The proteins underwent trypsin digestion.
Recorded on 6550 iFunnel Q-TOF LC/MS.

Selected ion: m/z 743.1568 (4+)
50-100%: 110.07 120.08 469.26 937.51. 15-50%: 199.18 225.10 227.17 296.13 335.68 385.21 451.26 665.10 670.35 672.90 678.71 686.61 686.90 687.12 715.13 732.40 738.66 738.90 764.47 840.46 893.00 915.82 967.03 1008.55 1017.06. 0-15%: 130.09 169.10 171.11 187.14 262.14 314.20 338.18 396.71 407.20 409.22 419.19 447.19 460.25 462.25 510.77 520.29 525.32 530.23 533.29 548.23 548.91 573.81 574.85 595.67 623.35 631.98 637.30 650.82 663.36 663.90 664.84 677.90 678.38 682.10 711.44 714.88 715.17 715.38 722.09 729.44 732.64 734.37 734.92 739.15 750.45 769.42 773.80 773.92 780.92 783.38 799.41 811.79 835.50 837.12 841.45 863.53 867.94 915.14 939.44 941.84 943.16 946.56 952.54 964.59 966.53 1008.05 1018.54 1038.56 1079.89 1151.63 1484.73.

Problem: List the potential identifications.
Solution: LLSHSLLVTLASHLPSDFTPAVHASLDK
Confidence: confident, 99%
Competing matches: nothing close

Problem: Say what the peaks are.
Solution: 262.14: y2, 462.25: y4, 533.29: y5, 670.35: y6, 335.68: y6++, 769.42: y7, 385.21: y7++, 840.46: y8, 937.51: y9, 469.26: y9++, 1038.56: y10, 650.82: y12++, 1484.73: y14, 799.41: y15++, 867.94: y16++, 915.14: y26+++, 686.61: y26++++, 714.88: y27++++, 227.17: b2, 314.20: b3, 451.26: b4, 764.47: b7, 863.53: b8, 964.59: b9, 574.85: b11++, 686.90: b13++, 893.00: b17++, 595.67: b17+++, 966.53: b18++, 1017.06: b19++, 678.38: b19+++, 941.84: b27+++, 130.09: y1-NH3, 460.25: y9-H2O++, 510.77: y10-H2O++, 734.37: y14-NH3++, 1151.63: y22-NH3++, 520.29: b5-H2O, 946.56: b9-H2O, 677.90: b13-H2O++, 1008.05: b19-H2O++, 199.18: a2, 738.66: p-H2O++++, 738.90: p-NH3++++, 169.10: internal-PA, 225.10: internal-SH, 296.13: internal-ASH, 338.18: internal-LSH, 409.22: internal-LASH, 447.19: internal-PSDF, 110.07: Imm-H, 120.08: Imm-F, 715.13: y27++++ 13C, 715.38: y27++++ 13C2, 967.03: b18++ 13C, 1008.55: b19-H2O++ 13C